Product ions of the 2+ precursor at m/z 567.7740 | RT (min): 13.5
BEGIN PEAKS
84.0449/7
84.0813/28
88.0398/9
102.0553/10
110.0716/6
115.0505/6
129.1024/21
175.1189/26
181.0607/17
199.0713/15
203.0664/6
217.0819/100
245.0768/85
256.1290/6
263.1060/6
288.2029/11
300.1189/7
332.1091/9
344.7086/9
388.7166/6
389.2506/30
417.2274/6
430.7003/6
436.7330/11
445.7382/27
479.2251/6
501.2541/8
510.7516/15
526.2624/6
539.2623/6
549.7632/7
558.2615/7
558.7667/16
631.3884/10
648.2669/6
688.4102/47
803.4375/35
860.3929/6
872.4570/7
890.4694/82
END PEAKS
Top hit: DESDGK[+114.0429]TLR [almost certain, 99%]
PTMs: a diglycine remnant of ubiquitin on K6 | Molecular formula: C44H75N15O20 | Error: +1.9 ppm | Matched intensity: 74% | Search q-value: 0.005 | Source protein: SHSP domain-containing protein (hsp-25, Q17849) | Species: Caenorhabditis elegans | Neutral mass: 1133.533 Da
Annotation:
217.0819: a2
245.0768: b2
890.4694: y7
688.4102: y5
803.4375: y6
389.2506: y3
445.7382: y7^2+
175.1189: y1
558.7667: parent-H2O^2+
288.2029: y2
436.7330: y7-H2O^2+
102.0553: immonium E
631.3884: y4
344.7086: y5^2+
88.0398: a1
332.1091: b3
501.2541: y8-H2O^2+
84.0449: immonium E-H2O
872.4570: y7-H2O
203.0664: int SD

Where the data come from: The sample was obtained from Caenorhabditis elegans. Sample conditions: material: whole worms; genotype: wild type; time: day 5 of adulthood; extract: diGly (K-ε-GG) peptide enrichment; treatment: vector RNAi (control). Protease: trypsin. Note that the data were acquired on Q Exactive HF with HCD fragmentation.